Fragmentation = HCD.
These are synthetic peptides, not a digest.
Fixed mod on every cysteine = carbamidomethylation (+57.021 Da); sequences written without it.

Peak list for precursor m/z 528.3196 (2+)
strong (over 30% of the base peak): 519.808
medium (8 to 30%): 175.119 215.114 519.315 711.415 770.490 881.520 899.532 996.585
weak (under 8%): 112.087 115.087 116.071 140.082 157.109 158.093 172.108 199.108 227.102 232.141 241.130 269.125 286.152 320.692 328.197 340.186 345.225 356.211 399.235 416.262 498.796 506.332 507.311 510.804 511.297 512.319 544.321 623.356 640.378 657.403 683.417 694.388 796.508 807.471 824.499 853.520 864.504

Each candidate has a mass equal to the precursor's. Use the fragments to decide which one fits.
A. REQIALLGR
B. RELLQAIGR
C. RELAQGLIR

The answer is RELLQAIGR, option B. Compare the matched b and y ions: 10 for A, 17 for B and 7 for C.

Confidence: 99%
Marked peaks: imm(R-NH3) = 112.087; y1-H2O = 157.109; y1-NH3 = 158.093; y1 = 175.119; y2-NH3 = 215.114; y2 = 232.141; b2-NH3 = 269.125; b2 = 286.152; b5 2+ = 320.692; y3-NH3 = 328.197; y3 = 345.225; b6 2+ = 356.211; b3 = 399.235; y4 = 416.262; b4 = 512.319; precursor-H2O 2+ = 519.315; precursor-NH3 2+ = 519.808; y5 = 544.321; b5-NH3 = 623.356; b5 = 640.378; y6 = 657.403; a6 = 683.417; b6-NH3 = 694.388; b6 = 711.415; y7 = 770.490; a7 = 796.508; b7-NH3 = 807.471; b7 = 824.499; a8 = 853.520; b8 = 881.520; y8 = 899.532